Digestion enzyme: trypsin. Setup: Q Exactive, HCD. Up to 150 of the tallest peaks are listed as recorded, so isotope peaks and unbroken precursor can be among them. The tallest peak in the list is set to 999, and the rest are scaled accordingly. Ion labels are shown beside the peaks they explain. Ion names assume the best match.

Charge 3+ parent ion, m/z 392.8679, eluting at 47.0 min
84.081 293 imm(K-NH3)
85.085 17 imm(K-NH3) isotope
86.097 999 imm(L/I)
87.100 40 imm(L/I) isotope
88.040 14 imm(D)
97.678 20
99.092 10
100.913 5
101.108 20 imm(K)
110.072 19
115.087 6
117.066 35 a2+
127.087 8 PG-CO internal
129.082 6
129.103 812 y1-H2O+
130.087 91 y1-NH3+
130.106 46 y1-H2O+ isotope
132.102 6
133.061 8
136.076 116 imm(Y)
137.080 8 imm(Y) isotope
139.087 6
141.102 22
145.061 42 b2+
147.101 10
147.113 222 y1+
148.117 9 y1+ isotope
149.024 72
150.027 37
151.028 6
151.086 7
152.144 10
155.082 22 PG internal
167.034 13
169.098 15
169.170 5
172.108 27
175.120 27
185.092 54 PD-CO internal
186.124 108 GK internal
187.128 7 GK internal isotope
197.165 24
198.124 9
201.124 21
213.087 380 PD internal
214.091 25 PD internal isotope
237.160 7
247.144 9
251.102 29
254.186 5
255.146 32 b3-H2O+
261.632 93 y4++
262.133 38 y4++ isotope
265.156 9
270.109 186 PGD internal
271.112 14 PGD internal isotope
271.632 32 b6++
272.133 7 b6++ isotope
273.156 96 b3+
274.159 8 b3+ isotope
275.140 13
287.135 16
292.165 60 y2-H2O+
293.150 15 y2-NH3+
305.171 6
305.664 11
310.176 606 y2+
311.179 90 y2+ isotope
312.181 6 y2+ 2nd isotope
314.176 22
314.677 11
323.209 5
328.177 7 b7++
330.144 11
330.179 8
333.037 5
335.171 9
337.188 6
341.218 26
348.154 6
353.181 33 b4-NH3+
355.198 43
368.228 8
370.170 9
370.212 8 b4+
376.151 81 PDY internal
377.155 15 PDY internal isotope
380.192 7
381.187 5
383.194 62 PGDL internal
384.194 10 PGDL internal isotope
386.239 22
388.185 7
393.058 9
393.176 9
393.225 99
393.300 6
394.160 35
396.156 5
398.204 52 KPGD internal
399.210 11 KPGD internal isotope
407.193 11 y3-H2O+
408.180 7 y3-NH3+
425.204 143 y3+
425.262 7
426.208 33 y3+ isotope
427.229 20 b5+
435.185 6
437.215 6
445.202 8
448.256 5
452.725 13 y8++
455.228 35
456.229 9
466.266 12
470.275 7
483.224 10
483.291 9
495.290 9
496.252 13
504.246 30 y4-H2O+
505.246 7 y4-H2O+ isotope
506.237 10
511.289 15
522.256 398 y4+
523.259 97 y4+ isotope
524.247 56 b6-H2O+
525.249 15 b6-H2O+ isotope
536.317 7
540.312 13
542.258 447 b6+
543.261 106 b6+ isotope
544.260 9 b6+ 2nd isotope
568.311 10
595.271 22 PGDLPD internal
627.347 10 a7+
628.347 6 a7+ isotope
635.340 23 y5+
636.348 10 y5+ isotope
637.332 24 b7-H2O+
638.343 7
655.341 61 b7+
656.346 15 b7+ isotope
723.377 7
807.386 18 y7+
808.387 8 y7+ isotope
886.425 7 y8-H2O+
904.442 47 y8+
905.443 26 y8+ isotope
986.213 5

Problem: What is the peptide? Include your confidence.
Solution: SGKPGDLPDYK
Confidence in the match: 0.99